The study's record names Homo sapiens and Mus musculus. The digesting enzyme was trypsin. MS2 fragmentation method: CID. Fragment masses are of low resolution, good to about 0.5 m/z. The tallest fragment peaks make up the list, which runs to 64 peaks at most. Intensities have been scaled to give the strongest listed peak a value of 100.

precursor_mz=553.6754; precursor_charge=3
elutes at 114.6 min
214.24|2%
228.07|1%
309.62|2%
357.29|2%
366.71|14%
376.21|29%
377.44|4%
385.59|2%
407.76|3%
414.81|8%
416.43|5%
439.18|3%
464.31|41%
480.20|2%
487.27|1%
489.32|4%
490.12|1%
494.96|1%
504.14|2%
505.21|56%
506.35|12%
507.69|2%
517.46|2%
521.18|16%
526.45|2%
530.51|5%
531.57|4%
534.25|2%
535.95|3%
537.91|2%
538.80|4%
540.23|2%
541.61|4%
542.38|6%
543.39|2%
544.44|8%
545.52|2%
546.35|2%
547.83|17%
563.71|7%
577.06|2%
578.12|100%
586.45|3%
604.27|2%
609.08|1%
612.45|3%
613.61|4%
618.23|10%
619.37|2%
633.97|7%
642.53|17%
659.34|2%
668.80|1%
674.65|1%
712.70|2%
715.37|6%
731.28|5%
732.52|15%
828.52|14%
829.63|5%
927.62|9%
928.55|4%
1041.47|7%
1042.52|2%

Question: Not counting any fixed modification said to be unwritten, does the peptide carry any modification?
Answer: Yes, it has a TMT 6/10/11-plex tag on the N-terminus and a TMT 6/10/11-plex tag on K11.

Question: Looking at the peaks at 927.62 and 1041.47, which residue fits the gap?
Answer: The gap amounts to 113.85; the matching residue is asparagine (N) at residue mass 114.04.

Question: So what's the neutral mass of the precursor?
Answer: 1658.004 Da = 3 × (m/z − 1.00728).

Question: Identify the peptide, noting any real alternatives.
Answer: (tmt)-TLVDGLVNIEK(tmt), probability 99%

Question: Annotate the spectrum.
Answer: 578.12 [b9++] | 505.21 [y2] | 464.31 [b7++] | 376.21 [y1] | 642.53 [b10++] | 547.83 [prec-H2O+++] | 521.18 [b8++] | 732.52 [y4] | 366.71 [y4++] | 828.52 [b6] | 506.35 [y2 isotope] | 618.23 [y3] | 927.62 [b7] | 414.81 [b6++] | 1041.47 [b8] | 829.63 [b6 isotope] | 928.55 [b7 isotope] | 1042.52 [b8 isotope] | 619.37 [y3 isotope]